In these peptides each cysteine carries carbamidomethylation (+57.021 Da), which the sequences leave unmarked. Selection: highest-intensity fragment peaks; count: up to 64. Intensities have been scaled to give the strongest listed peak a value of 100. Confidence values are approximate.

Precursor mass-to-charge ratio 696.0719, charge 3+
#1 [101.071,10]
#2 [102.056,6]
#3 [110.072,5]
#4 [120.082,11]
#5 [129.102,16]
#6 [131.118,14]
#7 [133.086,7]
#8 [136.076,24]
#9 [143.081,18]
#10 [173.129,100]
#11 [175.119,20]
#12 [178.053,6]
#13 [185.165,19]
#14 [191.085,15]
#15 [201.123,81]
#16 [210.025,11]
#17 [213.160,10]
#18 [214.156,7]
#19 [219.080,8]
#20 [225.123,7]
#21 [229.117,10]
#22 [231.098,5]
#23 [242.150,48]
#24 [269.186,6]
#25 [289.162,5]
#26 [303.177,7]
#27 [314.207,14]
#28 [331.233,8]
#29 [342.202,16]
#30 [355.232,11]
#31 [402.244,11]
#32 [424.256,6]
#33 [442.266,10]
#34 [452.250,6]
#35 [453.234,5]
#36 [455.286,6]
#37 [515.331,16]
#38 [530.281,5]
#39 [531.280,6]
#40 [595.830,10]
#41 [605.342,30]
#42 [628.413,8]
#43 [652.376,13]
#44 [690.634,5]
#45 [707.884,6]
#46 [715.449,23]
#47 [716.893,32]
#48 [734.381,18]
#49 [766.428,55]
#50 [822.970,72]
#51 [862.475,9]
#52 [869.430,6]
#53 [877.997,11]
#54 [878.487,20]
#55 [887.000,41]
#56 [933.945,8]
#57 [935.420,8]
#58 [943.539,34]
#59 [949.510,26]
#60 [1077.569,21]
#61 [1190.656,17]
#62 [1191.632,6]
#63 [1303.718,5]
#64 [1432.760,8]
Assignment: SLLQLVEILQSKEPAYVR
Probability: 0.99
Next best: n/a
Theoretical neutral mass: 2085.1834 Da
Precursor mass error: +5.0 ppm
Share of listed intensity explained: 76%
Bonds covered: 13 of 17
Protein: Unconventional myosin-Ic (MYO1C, O00159)
Protein positions: 607-624
Fragment annotation: 101.07 Imm-Q, 102.06 Imm-E, 136.08 Imm-Y, 173.13 a2, 175.12 y1, 185.17 int. LV-CO, 201.12 b2, 213.16 int. LV, 214.16 int. LQ-CO, 229.12 int. VE, 242.15 int. LQ, 303.18 y5^2+, 314.21 b3, 342.20 int. LVE, 355.23 int. LLQ, 424.26 b4-H2O, 442.27 b4, 455.29 int. LVEI, 530.28 y9-H2O^2+, 595.83 y10^2+, 605.34 y5, 652.38 y11^2+, 707.88 y12-H2O^2+, 716.89 y12^2+, 734.38 y6, 766.43 y13^2+, 822.97 y14^2+, 862.48 y7, 878.00 y15-H2O^2+, 878.49 y15-NH3^2+, 887.00 y15^2+, 943.54 y16^2+, 949.51 y8, 1077.57 y9, 1190.66 y10

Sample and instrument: The sample under study is from Homo sapiens. Ion dissociation was performed by HCD.